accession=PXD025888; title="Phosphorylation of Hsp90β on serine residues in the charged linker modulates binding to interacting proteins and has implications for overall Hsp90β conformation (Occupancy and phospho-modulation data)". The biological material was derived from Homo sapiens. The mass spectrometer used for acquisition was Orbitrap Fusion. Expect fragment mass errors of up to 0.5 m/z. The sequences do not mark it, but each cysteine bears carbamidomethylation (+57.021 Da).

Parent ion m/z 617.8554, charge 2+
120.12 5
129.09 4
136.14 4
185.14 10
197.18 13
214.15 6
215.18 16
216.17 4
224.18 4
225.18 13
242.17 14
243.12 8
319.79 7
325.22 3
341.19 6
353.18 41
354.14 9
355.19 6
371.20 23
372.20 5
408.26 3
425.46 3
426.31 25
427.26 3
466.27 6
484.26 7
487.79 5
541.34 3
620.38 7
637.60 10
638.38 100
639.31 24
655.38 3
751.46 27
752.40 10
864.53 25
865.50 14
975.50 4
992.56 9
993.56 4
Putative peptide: ELQLIPDQLR[Label:13C(6)15N(4)]
P(correct): 99%
Runners-up: none
PTMs: a heavy SILAC label on R10
Formula: C48[13C]6H93N11[15N]4O17
Precursor mass error: +0.5 ppm
Explained intensity: 81%
Backbone bonds with an ion: 7 of 9
Protein match: Nuclear pore complex protein Nup88 (NUP88, Q99567)
Location: 664-673
Taxon: Homo sapiens
Neutral mass: 1233.696 Da
Order not fixed by the main ion series: E1-L2, Q8-L9
Peak identities:
* 185.14 = y(1)
* 215.18 = a(2)
* 225.18 = b(2)-H2O
* 243.12 = b(2)
* 319.79 = y(5)²⁺
* 353.18 = b(3)-H2O
* 371.20 = b(3)
* 372.20 = b(3) M+1
* 408.26 = y(3)-H2O
* 426.31 = y(3)
* 427.26 = y(3) M+1
* 466.27 = b(4)-H2O
* 484.26 = b(4)
* 487.79 = y(8)-H2O²⁺
* 541.34 = y(4)
* 620.38 = y(5)-H2O
* 638.38 = y(5)
* 639.31 = y(5) M+1
* 751.46 = y(6)
* 752.40 = y(6) M+1
* 864.53 = y(7)
* 865.50 = y(7) M+1
* 975.50 = y(8)-NH3
* 992.56 = y(8)
* 993.56 = y(8) M+1